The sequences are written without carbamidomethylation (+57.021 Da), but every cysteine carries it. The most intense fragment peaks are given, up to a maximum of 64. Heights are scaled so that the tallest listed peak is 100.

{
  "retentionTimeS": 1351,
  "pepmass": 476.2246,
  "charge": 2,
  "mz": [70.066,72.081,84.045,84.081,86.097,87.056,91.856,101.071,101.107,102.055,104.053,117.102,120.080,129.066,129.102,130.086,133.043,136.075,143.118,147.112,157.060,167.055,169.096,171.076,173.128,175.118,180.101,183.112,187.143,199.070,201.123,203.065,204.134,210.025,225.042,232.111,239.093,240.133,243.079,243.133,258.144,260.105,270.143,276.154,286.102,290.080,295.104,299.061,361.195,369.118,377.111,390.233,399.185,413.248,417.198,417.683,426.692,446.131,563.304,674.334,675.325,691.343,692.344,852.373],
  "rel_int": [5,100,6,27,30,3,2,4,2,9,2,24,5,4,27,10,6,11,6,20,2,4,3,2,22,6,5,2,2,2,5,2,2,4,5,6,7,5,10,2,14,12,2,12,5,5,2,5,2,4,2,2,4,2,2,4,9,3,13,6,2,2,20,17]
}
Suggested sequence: VCESSIEK
ID confidence: almost certain
PTMs: only the fixed ones | Explained intensity: 71% | Cleavages seen: 5 of 7 | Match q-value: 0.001 | Taxon: Saccharomyces cerevisiae
Ion assignments:
- 72.081: immonium V
- 84.045: immonium E-H2O
- 84.081: immonium K-NH3
- 86.097: immonium L/I
- 101.107: immonium K
- 102.055: immonium E
- 129.102: y1-H2O
- 130.086: y1-NH3
- 133.043: immonium C(cam)
- 147.112: y1
- 173.128: int SI-CO
- 183.112: int SI-H2O
- 201.123: int SI
- 232.111: a2
- 243.133: int IE
- 258.144: y2-H2O
- 260.105: b2
- 276.154: y2
- 290.080: int CE
- 377.111: int CES
- 417.198: int ESSI
- 417.683: y7-H2O++
- 426.692: y7++
- 563.304: y5
- 674.334: y6-H2O
- 692.344: y6
- 852.373: y7

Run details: Sample organism: Saccharomyces cerevisiae. The sample: strain: S288c (ATCC 204508); material: tryptic digest of whole cells with spiked-in protein digests; spike-in mixture: sample 1. Peptides were generated by digestion with trypsin. The instrument was Q Exactive, and the fragmentation method was HCD.